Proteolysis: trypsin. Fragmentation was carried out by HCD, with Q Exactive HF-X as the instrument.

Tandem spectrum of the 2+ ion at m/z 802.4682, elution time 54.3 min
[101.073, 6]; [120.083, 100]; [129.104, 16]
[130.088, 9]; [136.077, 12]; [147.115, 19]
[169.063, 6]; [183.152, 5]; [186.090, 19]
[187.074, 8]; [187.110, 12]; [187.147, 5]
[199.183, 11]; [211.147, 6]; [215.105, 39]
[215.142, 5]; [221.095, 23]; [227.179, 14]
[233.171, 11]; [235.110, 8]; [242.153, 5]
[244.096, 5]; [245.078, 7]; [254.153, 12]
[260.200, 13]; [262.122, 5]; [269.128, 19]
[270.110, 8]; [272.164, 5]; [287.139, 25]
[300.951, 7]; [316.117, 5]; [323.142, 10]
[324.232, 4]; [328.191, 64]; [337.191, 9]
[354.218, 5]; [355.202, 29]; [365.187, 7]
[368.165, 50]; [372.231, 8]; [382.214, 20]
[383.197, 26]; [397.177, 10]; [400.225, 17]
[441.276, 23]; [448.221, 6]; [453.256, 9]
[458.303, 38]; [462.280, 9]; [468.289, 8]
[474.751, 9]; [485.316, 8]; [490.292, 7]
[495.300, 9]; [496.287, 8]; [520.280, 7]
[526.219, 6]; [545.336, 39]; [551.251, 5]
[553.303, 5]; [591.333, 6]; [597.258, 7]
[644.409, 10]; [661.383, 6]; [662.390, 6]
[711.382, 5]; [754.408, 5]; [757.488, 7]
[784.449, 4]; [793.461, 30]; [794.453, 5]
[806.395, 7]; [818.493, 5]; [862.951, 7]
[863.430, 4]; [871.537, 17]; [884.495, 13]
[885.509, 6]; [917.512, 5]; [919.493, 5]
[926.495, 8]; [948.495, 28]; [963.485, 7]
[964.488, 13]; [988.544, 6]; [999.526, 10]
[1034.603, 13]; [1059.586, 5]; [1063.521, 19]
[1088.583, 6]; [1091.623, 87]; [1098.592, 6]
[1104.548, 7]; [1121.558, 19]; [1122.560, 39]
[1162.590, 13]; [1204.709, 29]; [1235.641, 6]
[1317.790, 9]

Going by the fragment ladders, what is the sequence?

Precursor neutral mass is 1602.922 Da (m/z 802.4682, charge state 2+).

y ladder as read from the C-terminus, with water plus a proton (19.018) as the base:
y1 147.115: +128.097 = K
y2 260.200: +113.085 = L/I
y4 458.303: +198.103 = a gap that may be P + T (this step gives no order)
y5 545.336: +87.033 = S
y6 644.409: +99.073 = V
y7 757.488: +113.079 = L/I
y8 871.537: +114.049 = N
y9 1034.603: +163.066 = Y
y10 1091.623: +57.020 = G
y11 1204.709: +113.086 = L/I
y12 1317.790: +113.081 = L/I
Intact peptide (MH+) less the final y ion: 286.14 = an open gap

From the N-terminus, the b series, with one proton (1.007) as its origin:
b2 186.090: +185.083 = a gap that may be A + N, or G + Q (this step gives no order)
b3 287.139: +101.049 = T
b4 400.225: +113.086 = L/I

What the steps support is <185.083>TLLGYNLVS<198.103>LK; they leave the rest open. L stands for leucine or isoleucine, which have the same mass.

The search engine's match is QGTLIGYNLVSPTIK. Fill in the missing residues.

185.083: QG, 185.080 by calculation
198.103: PT, 198.100 by calculation
Calculated mass 1602.898 Da; observed 1602.922 Da.

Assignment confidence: confident
Labelled peaks:
147.115 → y1
260.200 → y2
458.303 → y4
545.336 → y5
644.409 → y6
757.488 → y7
871.537 → y8
1034.603 → y9
1091.623 → y10
1204.709 → y11
1317.790 → y12
186.090 → b2
287.139 → b3
400.225 → b4
129.104 → y1-H2O
130.088 → y1-NH3
441.276 → y4-NH3
169.063 → b2-NH3
269.128 → b3-H2O
270.110 → b3-NH3
382.214 → b4-H2O
383.197 → b4-NH3
495.300 → b5-H2O
496.287 → b5-NH3
553.303 → b6-NH3
101.073 → a1
372.231 → a4
793.461 → precursor-H2O++
254.153 → int GTL-H2O
272.164 → int GTL
448.221 → int IGYN
136.077 → Y immonium
Likely co-fragmented peptide: YGFIGTGNMAQAMIK (2+), giving b2 221.095, b3 368.165, y4 462.280, y6 661.383, y9 963.485, y11 1121.558